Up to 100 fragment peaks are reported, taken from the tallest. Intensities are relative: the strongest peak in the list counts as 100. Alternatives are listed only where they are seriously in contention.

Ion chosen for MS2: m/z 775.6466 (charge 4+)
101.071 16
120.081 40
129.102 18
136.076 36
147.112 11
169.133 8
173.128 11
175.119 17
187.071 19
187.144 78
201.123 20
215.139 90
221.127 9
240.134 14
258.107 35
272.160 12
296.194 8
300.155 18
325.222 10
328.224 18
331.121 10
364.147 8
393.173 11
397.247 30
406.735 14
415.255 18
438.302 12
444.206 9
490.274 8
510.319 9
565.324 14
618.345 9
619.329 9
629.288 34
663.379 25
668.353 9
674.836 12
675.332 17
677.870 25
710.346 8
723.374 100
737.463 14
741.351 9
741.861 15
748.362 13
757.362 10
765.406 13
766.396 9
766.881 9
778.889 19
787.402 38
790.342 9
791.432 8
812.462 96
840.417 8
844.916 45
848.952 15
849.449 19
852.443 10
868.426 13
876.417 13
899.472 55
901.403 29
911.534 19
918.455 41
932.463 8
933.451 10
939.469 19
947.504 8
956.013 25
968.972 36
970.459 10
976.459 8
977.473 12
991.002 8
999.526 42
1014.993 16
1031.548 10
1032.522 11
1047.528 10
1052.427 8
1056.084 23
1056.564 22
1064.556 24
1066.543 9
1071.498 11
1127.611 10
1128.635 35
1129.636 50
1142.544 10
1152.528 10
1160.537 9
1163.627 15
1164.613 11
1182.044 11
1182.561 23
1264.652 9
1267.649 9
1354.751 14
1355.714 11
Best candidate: ADLPVKLPDDVTFDQPGNPLDRHPTWR, 90%
PTMs: none
Formula: C139H211N39O42
Error: -0.0 ppm
Bond coverage: 12 of 26
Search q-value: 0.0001
Order taken from the database: A1-D2, P4-L7, P8-D10, G17-D21, R22-W26
Assignments: 101.071 = imm Q, 120.081 = imm F, 175.119 = y1, 187.071 = b2, 272.160 = a3, 300.155 = b3, 325.222 = int PVK, 364.147 = int TFD, 619.329 = int PLDRH, 674.836 = y11++, 675.332 = y11++ M+1, 723.374 = y12++, 737.463 = b7, 778.889 = y13-NH3++, 787.402 = y13++, 844.916 = y14++, 852.443 = y6, 918.455 = y15++, 968.972 = y16++, 1047.528 = b10-NH3, 1064.556 = b10, 1163.627 = b11, 1182.044 = y20++
Further peaks fit a co-eluting peptide: TLLSITDNISGADIVPPKDTVR [z=3] - 215.139 = b2, 328.224 = b3, 415.255 = b4, 812.462 = y7, 911.534 = y8

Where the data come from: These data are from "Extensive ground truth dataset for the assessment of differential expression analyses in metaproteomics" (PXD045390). The proteins had been digested by trypsin. MS instrument: Orbitrap Exploris 480 | fragmentation: HCD.